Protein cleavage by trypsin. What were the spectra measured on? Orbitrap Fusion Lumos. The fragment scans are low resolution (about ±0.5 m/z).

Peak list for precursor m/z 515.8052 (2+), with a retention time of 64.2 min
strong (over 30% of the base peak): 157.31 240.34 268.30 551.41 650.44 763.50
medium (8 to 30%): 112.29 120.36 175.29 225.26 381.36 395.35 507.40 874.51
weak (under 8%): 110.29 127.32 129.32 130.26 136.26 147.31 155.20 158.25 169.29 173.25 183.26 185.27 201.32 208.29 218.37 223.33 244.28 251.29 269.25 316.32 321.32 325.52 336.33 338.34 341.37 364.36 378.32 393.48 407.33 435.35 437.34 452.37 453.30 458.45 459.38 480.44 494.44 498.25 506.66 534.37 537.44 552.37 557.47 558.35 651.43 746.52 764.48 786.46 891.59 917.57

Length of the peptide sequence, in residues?
Number of residues: 10.

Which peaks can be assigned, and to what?
175.29 [y1 +R], 551.41 [y5], 650.44 [y6 +V], 763.50 [y7 +L], 169.29 [b2 +AP], 268.30 [b3 +V], 381.36 [b4 +L], 157.31 [y1-H2O], 316.32 [y3-NH3], 534.37 [y5-NH3], 746.52 [y7-NH3], 240.34 [a3], 452.37 [a5], 120.36 [imm. F], 552.37 [y5 isotope], 651.43 [y6 isotope], 764.48 [y7 isotope]

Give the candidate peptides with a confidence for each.
APVLVAFTGR
Estimated confidence: 0.99

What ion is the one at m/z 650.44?
At m/z 650.44 the ion is y6, which denotes the last 6 residues (VAFTGR), charge 1+.

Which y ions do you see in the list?
y1, y5, y6 and y7.

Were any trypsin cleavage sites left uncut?
No missed cleavages.